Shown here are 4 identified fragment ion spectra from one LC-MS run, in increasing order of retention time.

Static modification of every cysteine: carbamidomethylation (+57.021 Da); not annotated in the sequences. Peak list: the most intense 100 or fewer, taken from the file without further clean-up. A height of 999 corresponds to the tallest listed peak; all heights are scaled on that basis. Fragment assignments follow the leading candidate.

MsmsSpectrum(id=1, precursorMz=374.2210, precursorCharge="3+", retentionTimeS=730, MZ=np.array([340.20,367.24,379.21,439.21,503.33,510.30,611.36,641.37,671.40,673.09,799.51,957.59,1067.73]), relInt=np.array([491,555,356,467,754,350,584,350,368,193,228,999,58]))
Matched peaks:
- PGVI internal, 367.24
- y5, 503.33
- y7, 671.40
- y8, 799.51
- y10, 957.59
Best hit: YTGKAPGVISK
Assignment confidence: fairly confident

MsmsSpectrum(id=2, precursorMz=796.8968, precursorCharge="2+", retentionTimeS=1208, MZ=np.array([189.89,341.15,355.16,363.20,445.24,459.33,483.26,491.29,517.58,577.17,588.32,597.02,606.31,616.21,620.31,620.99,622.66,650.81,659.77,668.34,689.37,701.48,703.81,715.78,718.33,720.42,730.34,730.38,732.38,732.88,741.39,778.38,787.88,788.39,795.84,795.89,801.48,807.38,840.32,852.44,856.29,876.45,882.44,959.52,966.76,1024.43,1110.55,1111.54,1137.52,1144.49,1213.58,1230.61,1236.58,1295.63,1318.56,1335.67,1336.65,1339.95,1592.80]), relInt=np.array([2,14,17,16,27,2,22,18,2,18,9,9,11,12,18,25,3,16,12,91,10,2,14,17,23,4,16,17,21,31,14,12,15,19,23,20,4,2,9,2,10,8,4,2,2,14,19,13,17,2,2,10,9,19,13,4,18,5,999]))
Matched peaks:
- b6-H2O 2+, 355.16
- y3, 363.20
- b4, 483.26
- y4, 491.29
- y5-H2O, 588.32
- y5, 606.31
- y11 2+, 668.34
- y12 2+, 732.38
- y12 2+ M+1, 732.88
- prec-H2O 2+, 787.88
- prec-NH3 2+, 788.39
- y9, 1110.55
- b10-NH3, 1213.58
- b10, 1230.61
- y11, 1335.67
- prec, 1592.80
Best hit: (+42.01)-SKPQEDFLDKTSR
Assignment confidence: confident

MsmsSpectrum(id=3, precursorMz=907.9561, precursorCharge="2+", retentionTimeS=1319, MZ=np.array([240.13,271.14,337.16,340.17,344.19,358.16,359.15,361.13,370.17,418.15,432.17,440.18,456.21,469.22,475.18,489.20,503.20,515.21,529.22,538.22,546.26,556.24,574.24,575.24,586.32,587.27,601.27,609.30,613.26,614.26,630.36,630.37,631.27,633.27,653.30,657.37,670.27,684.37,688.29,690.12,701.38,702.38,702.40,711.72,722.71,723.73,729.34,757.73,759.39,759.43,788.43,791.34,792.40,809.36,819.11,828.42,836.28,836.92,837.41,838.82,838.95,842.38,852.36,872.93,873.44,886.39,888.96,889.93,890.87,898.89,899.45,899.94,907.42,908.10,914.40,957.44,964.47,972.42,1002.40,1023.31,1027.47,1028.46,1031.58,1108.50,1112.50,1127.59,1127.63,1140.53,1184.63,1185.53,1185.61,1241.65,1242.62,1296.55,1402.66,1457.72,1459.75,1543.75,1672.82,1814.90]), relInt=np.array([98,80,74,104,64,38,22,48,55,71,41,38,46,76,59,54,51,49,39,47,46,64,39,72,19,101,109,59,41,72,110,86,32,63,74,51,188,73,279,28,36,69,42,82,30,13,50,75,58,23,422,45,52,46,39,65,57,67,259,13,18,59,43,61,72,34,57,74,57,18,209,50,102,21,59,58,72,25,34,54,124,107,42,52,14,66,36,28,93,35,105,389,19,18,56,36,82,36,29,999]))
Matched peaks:
- b4, 271.14
- b5-H2O, 340.17
- GSSE internal, 361.13
- b7-H2O, 556.24
- b7, 574.24
- b8-H2O, 613.26
- y6, 630.36
- b8, 631.27
- b9-H2O, 670.27
- y7-NH3, 684.37
- b9, 688.29
- y7, 701.38
- y8, 788.43
- y17-H2O 2+, 792.40
- y18 2+, 836.92
- a11, 886.39
- prec-NH3 2+, 899.45
- prec-NH3 2+ M+1, 899.94
- b11, 914.40
- b12, 1027.47
- y11, 1127.59
- y12, 1184.63
- b14, 1185.53
- y13, 1241.65
- y15, 1457.72
- b18, 1543.75
- y18, 1672.82
- prec, 1814.90
Best hit: AAAGSSEGGPELSATGTVPR
Assignment confidence: confident

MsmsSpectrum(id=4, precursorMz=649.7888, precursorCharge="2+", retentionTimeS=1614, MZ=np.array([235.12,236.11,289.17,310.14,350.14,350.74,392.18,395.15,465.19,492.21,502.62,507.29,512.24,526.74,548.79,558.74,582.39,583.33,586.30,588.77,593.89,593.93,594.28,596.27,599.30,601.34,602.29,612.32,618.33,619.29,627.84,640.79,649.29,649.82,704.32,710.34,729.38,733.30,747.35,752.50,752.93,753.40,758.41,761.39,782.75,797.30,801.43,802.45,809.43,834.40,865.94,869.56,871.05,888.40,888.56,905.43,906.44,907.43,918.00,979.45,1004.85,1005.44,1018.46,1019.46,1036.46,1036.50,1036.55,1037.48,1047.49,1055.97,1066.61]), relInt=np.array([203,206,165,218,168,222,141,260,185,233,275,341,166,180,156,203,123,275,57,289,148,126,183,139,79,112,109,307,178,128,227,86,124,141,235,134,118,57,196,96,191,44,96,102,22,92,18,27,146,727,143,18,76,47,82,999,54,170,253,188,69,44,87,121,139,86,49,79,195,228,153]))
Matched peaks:
- b4, 465.19
- y5, 618.33
- prec-H2O 2+, 640.79
- y7, 834.40
- y8-NH3, 888.40
- y8, 905.43
- y8 M+1, 906.44
- y9-H2O, 1018.46
- y9-NH3, 1019.46
- y9, 1036.46
Best hit: DFMASENLTDR
Assignment confidence: fairly confident

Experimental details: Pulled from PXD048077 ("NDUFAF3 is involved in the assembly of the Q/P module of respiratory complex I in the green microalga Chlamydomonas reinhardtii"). This one is from Chlamydomonas reinhardtii. Conditions of this sample: material: purified mitochondria; extract: immunoprecipitation eluate. The proteins had been digested by trypsin. MS used: Q Exactive.